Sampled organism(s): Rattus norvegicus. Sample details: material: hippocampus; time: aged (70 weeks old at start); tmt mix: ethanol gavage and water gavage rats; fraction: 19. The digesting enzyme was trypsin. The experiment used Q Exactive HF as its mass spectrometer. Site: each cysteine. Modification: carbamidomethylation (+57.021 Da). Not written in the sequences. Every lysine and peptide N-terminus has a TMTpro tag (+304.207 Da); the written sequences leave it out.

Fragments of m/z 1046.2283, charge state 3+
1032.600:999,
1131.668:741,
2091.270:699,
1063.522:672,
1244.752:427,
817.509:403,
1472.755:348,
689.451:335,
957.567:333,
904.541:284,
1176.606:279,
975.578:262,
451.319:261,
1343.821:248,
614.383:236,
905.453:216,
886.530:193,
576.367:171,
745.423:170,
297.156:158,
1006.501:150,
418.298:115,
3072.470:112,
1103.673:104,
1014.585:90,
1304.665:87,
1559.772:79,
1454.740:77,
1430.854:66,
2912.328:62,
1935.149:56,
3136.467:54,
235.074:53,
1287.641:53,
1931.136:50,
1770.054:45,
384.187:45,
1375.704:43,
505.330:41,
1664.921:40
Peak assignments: [(235.07, "internal-SM[Oxidation]"), (297.16, "internal-PAQ"), (384.19, "internal-SPAQ"), (418.30, "b1+"), (451.32, "y1+"), (505.33, "b2+"), (576.37, "b3+"), (614.38, "y2+"), (689.45, "b4+"), (745.42, "y3+"), (817.51, "b5+"), (886.53, "b6-H2O+"), (904.54, "b6+"), (905.45, "y4+"), (957.57, "b7-H2O+"), (975.58, "b7+"), (1006.50, "y5+"), (1014.59, "b8-H2O+"), (1032.60, "b8+"), (1063.52, "y6+"), (1103.67, "a9+"), (1131.67, "b9+"), (1176.61, "y7+"), (1244.75, "b10+"), (1287.64, "y8-NH3+"), (1304.67, "y8+"), (1343.82, "b11+"), (1375.70, "y9+"), (1430.85, "b12+"), (1454.74, "y10-H2O+"), (1472.76, "y10+"), (1559.77, "y11+"), (1664.92, "b14+")]
Assignment: ISALQSAGVIVSM[Oxidation]SPAQLGTCMYK
Chance of being right: 99%
PTMs: oxidation on M13
Molecular formula: C124[13C]14H232N30[15N]4O41S3
Precursor error: +0.1 ppm
Matched intensity: 88%
Bonds covered: 23 of 23
From protein: Succinate--CoA ligase [ADP/GDP-forming] subunit alpha, mitochondrial (Suclg1, P13086)
Location: 315-338
Precursor neutral mass: 3135.663 Da
Order not fixed by the main ion series: none